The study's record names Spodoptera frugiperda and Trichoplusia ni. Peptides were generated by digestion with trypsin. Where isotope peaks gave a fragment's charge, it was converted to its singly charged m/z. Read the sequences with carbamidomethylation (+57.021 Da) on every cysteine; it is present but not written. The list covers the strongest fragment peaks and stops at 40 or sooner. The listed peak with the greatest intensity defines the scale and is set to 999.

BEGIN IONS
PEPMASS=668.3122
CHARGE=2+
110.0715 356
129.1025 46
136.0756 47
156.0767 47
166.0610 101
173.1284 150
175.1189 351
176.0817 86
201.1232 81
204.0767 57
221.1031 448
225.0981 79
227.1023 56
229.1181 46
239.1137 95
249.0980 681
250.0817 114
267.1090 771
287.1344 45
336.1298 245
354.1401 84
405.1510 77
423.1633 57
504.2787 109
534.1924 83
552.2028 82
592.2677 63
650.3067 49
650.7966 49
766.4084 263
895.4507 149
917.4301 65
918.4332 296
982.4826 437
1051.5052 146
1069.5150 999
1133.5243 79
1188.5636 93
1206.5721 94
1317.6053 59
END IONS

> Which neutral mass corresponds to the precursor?
Subtract 1.00728 from the m/z and multiply the result by 2: 1334.610 Da.

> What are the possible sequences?
#1 EHSSEVYSLER, 99%

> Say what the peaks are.
  110.0715 imm. H
  136.0756 imm. Y
  173.1284 int SL-CO
  175.1189 y1
  201.1232 int SL
  225.0981 int HS
  229.1181 int EV
  239.1137 a2
  249.0980 b2-H2O
  267.1090 b2
  287.1344 y2-NH3
  336.1298 b3-H2O
  354.1401 b3
  423.1633 b4-H2O
  504.2787 y4
  552.2028 b5-H2O
  766.4084 y6
  895.4507 y7
  982.4826 y8
  1051.5052 y9-H2O
  1069.5150 y9
  1188.5636 y10-H2O
  1206.5721 y10

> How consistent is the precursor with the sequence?
The theoretical value, m/z 668.3124, yields a relative error of -0.3 ppm.

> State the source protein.
Pleckstrin homology domain-containing family J member 1 (LOC118270562, A0A9R0D6N3, Spodoptera frugiperda), residues 225 to 235; number of other genes with the same peptide: 1.

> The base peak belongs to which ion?
mz=1069.5150; ion=y9; description=the last 9 residues (SSEVYSLER), charge 1+